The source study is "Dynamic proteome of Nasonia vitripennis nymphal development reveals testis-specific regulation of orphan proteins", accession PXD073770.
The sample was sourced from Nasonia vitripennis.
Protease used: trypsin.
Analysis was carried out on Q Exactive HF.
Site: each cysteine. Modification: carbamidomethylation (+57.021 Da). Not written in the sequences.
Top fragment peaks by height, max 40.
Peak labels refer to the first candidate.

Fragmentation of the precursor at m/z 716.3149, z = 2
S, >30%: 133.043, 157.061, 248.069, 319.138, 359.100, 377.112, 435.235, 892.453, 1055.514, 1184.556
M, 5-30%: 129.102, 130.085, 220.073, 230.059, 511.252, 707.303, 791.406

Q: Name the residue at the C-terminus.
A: K, lysine.

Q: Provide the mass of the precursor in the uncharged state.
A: Using (m/z − 1.00728) × 2, the mass is 1430.615 Da.

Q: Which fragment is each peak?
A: y3 = 435.235 | y6 = 791.406 | y7 = 892.453 | y8 = 1055.514 | y9 = 1184.556 | b2 = 248.069 | b3 = 377.112 | y1-H2O = 129.102 | y1-NH3 = 130.085 | b2-H2O = 230.059 | b3-H2O = 359.100 | a1 = 133.043 | a2 = 220.073 | precursor-H2O²⁺ = 707.303

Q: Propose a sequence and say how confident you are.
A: CSEYTNEICKK
Conf.: 0.99

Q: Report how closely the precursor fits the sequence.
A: The error is -1.2 ppm relative to the theoretical m/z of 716.3158.